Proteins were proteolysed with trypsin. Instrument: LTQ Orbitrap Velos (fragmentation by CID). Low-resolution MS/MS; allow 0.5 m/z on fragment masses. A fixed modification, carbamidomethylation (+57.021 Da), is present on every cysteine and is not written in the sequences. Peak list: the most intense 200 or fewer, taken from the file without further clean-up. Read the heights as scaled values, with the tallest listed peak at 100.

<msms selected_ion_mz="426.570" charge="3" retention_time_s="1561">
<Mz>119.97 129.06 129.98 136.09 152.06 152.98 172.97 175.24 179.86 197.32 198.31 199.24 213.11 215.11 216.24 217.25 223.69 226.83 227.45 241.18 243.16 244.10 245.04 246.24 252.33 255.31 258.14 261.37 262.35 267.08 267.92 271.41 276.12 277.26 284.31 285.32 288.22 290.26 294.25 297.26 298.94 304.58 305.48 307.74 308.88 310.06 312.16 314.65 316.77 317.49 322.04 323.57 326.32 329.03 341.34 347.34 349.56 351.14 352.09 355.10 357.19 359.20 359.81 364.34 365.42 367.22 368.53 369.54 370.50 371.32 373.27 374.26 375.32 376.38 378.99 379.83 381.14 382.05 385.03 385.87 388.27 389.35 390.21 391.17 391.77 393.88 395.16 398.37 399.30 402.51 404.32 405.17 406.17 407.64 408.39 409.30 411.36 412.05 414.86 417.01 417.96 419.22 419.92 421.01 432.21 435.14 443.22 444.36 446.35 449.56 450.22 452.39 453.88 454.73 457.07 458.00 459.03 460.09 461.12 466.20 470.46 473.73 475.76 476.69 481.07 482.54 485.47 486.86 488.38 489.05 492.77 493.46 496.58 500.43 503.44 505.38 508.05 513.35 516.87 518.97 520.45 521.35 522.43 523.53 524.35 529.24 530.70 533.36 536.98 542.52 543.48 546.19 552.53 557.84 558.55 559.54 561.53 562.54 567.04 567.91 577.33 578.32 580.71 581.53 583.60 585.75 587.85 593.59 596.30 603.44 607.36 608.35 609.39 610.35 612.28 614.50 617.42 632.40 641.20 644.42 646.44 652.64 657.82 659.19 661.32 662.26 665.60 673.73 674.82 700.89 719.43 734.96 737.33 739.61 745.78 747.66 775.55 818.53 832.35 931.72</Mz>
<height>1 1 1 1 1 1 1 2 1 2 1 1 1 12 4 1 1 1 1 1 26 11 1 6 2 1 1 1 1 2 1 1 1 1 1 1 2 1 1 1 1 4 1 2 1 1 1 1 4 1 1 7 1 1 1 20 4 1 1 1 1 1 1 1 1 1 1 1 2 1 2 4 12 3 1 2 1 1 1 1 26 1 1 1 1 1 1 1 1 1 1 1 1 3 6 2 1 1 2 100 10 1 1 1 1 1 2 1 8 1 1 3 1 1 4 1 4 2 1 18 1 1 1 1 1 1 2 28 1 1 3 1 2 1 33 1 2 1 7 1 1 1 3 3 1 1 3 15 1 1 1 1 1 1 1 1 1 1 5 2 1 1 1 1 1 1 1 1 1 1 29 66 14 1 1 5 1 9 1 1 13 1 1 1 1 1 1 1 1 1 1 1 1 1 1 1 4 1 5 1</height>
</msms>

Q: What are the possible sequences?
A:
* RNVYIEGVTAR: 99%

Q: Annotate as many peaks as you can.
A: a2 or y5-18^2 243.16, y2 246.24, y6-18^2 307.74, y6^2 316.77, y3 347.34, b6^2 388.27, b7^2 417.01, y4 446.35, b8^2 466.20, y5 503.44, b9^2 516.87, b4 533.36, y6 632.40, b5 646.44, b6 775.55, b7 832.35

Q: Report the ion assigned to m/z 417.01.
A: m/z 417.01 represents b7^2, namely the first 7 residues (RNVYIEG), charge 2+.

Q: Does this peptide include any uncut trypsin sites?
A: Missed sites: 1, after R1.